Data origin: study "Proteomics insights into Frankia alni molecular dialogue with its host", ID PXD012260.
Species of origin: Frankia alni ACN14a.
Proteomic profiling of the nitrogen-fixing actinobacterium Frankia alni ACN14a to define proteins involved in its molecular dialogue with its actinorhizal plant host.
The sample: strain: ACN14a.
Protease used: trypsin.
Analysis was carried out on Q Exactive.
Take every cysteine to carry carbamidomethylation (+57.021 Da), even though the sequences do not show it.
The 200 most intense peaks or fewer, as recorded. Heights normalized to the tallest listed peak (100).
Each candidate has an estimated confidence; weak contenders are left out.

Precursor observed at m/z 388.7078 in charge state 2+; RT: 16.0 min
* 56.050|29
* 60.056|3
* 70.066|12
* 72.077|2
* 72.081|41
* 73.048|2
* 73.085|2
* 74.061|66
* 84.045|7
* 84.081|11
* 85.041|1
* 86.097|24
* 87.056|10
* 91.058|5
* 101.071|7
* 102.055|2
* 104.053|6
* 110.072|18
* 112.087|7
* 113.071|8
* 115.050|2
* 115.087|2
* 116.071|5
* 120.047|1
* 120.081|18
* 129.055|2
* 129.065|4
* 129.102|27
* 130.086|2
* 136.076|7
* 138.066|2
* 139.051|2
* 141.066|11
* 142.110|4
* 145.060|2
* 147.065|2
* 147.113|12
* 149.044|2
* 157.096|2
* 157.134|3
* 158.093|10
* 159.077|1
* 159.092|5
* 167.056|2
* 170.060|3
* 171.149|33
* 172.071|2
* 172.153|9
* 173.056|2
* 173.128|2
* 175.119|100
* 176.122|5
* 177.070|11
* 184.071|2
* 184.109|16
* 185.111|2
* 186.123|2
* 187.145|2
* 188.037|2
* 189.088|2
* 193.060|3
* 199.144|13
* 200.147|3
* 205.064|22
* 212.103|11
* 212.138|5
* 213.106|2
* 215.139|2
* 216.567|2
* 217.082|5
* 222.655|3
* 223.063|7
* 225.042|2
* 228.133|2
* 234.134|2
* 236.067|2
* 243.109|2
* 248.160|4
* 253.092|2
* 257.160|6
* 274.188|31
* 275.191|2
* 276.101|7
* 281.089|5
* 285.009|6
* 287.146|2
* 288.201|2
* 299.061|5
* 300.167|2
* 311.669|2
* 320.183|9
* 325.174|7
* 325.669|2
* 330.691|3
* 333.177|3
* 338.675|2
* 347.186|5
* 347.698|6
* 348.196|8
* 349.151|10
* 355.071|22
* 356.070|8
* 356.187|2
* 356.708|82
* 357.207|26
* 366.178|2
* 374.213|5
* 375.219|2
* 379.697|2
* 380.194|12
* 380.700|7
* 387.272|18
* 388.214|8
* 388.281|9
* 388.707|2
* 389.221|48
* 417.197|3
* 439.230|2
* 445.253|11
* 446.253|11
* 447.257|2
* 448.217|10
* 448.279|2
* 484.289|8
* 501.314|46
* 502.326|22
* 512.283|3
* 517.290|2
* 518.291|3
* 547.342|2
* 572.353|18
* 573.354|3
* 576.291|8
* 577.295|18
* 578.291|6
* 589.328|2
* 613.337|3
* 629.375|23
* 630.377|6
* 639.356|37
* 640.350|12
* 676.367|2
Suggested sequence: M(+15.99)GANLVR
Confidence: 99%
Next best: none close
Chemical formula: C31H57N11O10S
Theoretical neutral mass: 775.4011 Da
Error: -0.0 ppm
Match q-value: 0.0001
Source protein: 6-phosphogluconate dehydrogenase (gnd, Q0RQF3)
Location: 11-17
Species: Frankia alni
Residues the ladder does not order: N4-L5
Peak annotations: Imm-V 72.081 | Imm-V isotope 73.085 | Imm-L/I 86.097 | Imm-N 87.056 | Imm-M 104.053 | Imm-R-NH3 112.087 | a(1) 120.047 | b(2)-CH4SO 141.066 | y(1)-NH3 158.093 | y(1) 175.119 | y(1) isotope 176.122 | a(2) 177.070 | b(2) 205.064 | b(3)-CH4SO 212.103 | b(3)-CH4SO isotope 213.106 | int. GAN 243.109 | y(2)-NH3 257.160 | y(2) 274.188 | y(2) isotope 275.191 | b(3) 276.101 | prec-CH4SO++ 356.708 | prec-CH4SO++ isotope 357.207 | prec-NH3++ 380.194 | prec++ 388.707 | b(5)-CH4SO 439.230 | y(4)-NH3 484.289 | y(4) 501.314 | y(5) 572.353 | y(5) isotope 573.354 | y(6) 629.375 | y(6) isotope 630.377